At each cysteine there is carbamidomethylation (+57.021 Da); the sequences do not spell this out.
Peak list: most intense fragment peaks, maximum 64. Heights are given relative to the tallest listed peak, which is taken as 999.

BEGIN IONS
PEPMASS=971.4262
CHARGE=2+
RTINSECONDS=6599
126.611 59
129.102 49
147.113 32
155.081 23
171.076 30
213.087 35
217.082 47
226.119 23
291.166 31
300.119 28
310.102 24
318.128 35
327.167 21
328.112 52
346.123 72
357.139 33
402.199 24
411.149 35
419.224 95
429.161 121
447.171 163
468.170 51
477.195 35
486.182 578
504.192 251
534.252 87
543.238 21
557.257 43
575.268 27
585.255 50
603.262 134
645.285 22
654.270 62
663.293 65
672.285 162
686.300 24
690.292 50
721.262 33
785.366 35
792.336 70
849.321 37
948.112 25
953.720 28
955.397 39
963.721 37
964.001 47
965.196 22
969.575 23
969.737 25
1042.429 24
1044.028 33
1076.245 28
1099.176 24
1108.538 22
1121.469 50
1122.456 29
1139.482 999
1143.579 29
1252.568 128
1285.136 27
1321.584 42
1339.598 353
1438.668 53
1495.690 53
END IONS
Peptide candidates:
- (ac)-STDTGVSLPSYEEDQGSK, 99%
PTMs: acetylation on the N-terminus
Elemental formula: C80H124N20O36
Monoisotopic mass: 1940.8487 Da
Mass error: -5.6 ppm
Explained intensity: 82%
Cleavages seen: 14 of 17
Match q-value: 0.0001
Measured neutral mass: 1940.838 Da
Labelled peaks: 129.102 y(1)-H2O, 147.113 y(1), 213.087 b(2)-H2O, 217.082 internal TD, 291.166 y(3), 318.128 a(3), 328.112 b(3)-H2O, 346.123 b(3), 402.199 y(4)-NH3, 419.224 y(4), 429.161 b(4)-H2O, 447.171 b(4), 477.195 internal PSYE, 486.182 b(5)-H2O, 504.192 b(5), 534.252 y(5), 575.268 a(6), 585.255 b(6)-H2O, 603.262 b(6), 645.285 y(6)-H2O, 663.293 y(6), 672.285 b(7)-H2O, 690.292 b(7), 721.262 internal PSYEED, 785.366 b(8)-H2O, 792.336 y(7), 955.397 y(8), 1042.429 y(9), 1121.469 y(10)-H2O, 1122.456 y(10)-NH3, 1139.482 y(10), 1252.568 y(11), 1321.584 y(12)-H2O, 1339.598 y(12), 1438.668 y(13), 1495.690 y(14)

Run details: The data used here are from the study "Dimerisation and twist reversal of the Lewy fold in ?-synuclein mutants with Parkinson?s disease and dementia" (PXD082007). Material from Homo sapiens was analysed. Conditions of this sample: material: brain; extract: sarkosyl-insoluble fraction; method: label-free LC-MS/MS, Q Exactive Plus. Cleavage enzyme: trypsin. Fragmentation was done with HCD.